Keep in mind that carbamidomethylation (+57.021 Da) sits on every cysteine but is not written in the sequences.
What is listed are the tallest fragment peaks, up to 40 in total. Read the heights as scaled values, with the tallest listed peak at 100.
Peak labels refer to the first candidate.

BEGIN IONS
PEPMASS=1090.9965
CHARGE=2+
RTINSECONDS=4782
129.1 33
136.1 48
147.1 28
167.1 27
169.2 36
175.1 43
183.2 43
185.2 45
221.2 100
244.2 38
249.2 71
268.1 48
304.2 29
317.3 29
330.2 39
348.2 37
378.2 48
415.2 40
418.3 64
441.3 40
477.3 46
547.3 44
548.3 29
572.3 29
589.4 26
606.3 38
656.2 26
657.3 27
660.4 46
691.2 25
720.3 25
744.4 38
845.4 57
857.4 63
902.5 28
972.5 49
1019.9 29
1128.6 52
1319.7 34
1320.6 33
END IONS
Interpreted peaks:
175.1,y1 +R
304.2,y2 +E
441.3,y3 +H
657.3,y5 +SE
744.4,y6 +S
857.4,y7 +L
972.5,y8 +D
1128.6,y10 +GV
845.4,y14++
902.5,y15++ +N
249.2,b2 +TF
378.2,b3 +E
589.4,b5 +NP
572.3,b5-NH3
221.2,a2
660.4,a6
Candidate: TFENPVFW[+31.9898]GVDLSSEHER (75%)

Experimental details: Proteolysis: trypsin. For these measurements the instrument was Orbitrap Fusion Lumos. Low-resolution MS/MS; allow 0.5 m/z on fragment masses.